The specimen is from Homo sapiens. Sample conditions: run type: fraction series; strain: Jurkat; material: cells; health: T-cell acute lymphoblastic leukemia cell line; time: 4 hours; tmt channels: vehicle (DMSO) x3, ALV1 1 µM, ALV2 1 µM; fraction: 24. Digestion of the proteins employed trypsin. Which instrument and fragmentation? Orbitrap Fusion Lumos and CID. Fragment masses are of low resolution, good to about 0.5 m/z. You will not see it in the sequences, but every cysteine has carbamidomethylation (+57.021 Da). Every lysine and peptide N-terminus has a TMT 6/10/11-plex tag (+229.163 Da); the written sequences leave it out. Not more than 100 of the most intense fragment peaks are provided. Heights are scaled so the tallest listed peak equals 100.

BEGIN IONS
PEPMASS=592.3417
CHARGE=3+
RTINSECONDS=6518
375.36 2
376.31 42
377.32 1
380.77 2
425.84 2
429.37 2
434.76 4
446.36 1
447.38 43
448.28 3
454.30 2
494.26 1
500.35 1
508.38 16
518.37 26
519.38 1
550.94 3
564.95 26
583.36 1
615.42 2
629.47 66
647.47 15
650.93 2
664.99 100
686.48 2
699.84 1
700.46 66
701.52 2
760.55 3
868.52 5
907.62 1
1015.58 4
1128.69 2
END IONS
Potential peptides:
1. HISDSVFLEAAK | high
Molecular formula: C75[13C]8H133N17[15N]2O23
Error: +0.1 ppm
Bonds covered: 6 of 11
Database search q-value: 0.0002
Source protein: NAD-dependent malic enzyme, mitochondrial (ME2, P23368)
Protein positions: 485-496
Observed mass: 1774.003 Da
Order taken from the database: H1-V6
Fragment ions:
  376.31 y1
  377.32 y1 M+1
  380.77 y5++
  429.37 y2-H2O
  434.76 b6++
  447.38 y2
  448.28 y2 M+1
  454.30 y6++
  508.38 b7++
  518.37 y3
  519.38 y3 M+1
  564.95 b8++
  629.47 b9++
  647.47 y4
  664.99 b10++
  700.46 b11++
  760.55 y5
  868.52 b6
  907.62 y6
  1015.58 b7
  1128.69 b8